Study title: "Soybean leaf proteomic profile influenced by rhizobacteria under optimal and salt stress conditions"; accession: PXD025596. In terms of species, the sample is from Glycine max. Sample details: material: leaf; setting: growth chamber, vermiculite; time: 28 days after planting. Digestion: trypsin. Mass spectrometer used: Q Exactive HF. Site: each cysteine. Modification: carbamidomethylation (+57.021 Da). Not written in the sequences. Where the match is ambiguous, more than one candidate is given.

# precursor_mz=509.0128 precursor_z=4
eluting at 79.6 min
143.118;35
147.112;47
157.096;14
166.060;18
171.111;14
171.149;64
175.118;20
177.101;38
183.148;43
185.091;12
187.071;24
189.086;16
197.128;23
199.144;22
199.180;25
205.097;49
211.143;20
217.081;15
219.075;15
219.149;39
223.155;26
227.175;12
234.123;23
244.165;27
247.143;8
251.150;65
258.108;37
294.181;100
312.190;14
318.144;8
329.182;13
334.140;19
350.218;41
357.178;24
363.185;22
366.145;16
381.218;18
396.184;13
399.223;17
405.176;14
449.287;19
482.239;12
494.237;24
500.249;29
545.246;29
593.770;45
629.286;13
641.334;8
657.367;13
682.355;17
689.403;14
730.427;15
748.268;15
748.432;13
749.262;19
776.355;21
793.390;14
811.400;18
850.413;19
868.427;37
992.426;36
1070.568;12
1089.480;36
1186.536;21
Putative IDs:
- VVLHPITSPPSEFEHSEK - 99%
Elemental formula: C92H141N23O29; Theoretical neutral mass: 2032.0266 Da; Error: -2.2 ppm; Matched intensity: 38%; Backbone bonds with an ion: 10 of 17; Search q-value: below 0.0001; Precursor neutral mass: 2032.022 Da; Residues whose order the peaks leave open: L3-H4, P5-S8, S11-E12, S16-E17
Labelled peaks:
y1: 147.112
a2: 171.149
b2: 199.144
internal PIT-H2O: 294.181
internal PIT: 312.190
internal VLH: 350.218
y3: 363.185
y10 3+: 396.184
internal PITS: 399.223
b4: 449.287
y4-H2O: 482.239
y4: 500.249
y9 2+: 545.246
y10 2+: 593.770
y5: 629.286
y6: 776.355
y8: 992.426
y9: 1089.480
y10: 1186.536